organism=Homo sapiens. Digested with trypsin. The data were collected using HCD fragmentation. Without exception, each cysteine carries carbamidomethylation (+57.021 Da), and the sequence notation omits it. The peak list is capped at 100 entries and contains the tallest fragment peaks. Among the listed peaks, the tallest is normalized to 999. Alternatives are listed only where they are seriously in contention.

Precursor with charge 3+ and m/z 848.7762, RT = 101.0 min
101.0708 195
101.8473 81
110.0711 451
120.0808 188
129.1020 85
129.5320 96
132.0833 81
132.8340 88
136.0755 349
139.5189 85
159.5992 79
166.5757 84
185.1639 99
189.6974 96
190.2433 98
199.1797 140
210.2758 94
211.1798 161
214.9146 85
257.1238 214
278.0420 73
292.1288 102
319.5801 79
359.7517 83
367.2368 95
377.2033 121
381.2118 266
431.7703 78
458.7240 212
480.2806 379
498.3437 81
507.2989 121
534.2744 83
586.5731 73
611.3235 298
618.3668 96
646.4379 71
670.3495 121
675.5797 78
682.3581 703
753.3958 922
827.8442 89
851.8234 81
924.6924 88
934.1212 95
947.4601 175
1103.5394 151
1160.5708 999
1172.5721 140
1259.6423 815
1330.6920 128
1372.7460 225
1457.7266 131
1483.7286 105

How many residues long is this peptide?
The peptide has 22 residues.

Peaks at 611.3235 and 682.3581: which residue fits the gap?
The distance between the peaks is 71.0346, which fits the residue mass of alanine (A), 71.0371.

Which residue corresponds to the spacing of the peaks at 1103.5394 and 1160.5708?
The spacing of 57.0314 matches glycine (G), whose residue mass is 57.0215.

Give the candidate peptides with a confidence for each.
(+42.01)-PLQVMAAYQQIVGGVNYYFNVK
Conf.: 90%

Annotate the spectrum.
101.0708 [imm(Q)]; 120.0808 [imm(F)]; 129.1020 [y1-H2O]; 136.0755 [imm(Y)]; 257.1238 [internal QQ]; 292.1288 [internal YQ]; 381.2118 [b3]; 480.2806 [b4]; 611.3235 [b5]; 670.3495 [y5]; 682.3581 [b6]; 753.3958 [b7]; 947.4601 [y7]; 1103.5394 [y9]; 1160.5708 [y10]; 1172.5721 [b10]; 1259.6423 [y11]